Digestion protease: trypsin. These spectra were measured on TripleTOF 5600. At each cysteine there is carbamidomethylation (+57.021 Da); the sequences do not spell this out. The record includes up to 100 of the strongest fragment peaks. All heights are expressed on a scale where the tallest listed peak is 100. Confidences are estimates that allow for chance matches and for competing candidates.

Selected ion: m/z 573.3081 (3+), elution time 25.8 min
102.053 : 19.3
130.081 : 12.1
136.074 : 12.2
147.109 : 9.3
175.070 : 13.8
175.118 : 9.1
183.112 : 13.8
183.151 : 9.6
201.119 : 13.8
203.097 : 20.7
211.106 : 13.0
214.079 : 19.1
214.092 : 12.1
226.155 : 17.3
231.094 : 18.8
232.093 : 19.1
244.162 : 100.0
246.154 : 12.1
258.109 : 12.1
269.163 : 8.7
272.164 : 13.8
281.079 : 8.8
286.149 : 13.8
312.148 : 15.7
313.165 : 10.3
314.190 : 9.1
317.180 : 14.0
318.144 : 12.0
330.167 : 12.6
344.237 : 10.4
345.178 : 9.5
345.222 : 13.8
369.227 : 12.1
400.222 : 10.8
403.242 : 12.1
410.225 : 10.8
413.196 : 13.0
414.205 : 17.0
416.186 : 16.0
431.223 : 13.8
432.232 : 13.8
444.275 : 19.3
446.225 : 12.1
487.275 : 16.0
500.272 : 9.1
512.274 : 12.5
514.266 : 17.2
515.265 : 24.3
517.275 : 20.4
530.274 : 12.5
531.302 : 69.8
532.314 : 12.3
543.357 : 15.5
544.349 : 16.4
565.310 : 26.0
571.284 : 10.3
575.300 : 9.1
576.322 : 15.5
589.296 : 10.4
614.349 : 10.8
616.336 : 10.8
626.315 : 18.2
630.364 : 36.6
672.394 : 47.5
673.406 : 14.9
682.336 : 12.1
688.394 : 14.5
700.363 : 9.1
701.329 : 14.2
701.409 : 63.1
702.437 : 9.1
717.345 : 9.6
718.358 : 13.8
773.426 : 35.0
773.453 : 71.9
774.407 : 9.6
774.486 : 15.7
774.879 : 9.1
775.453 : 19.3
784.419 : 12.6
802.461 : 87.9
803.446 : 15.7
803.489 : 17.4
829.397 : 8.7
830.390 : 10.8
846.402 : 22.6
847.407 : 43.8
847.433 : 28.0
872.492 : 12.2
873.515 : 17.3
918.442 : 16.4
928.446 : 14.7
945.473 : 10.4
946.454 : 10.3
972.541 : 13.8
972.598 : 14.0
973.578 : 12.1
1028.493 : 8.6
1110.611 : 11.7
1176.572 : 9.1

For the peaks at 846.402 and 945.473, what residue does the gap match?
Spacing 99.071 -> valine (V), residue mass 99.068.

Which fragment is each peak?
102.053 immonium E, 136.074 immonium Y, 226.155 y2-H2O, 244.162 y2, 318.144 b3, 330.167 int. EVT, 431.223 b4, 444.275 y4, 514.266 b5-H2O, 543.357 y5, 565.310 y10++, 571.284 b6-H2O, 589.296 b6, 626.315 int. PLTGQE, 672.394 y6, 717.345 b7, 773.453 y7, 846.402 b8, 872.492 y8, 928.446 b9-NH3, 945.473 b9, 1028.493 b10-H2O

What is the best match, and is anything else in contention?
1. YGPLTGQEVTEVTVPK	secure

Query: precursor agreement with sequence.
Using the theoretical m/z of 573.3051, one obtains an error of +5.3 ppm.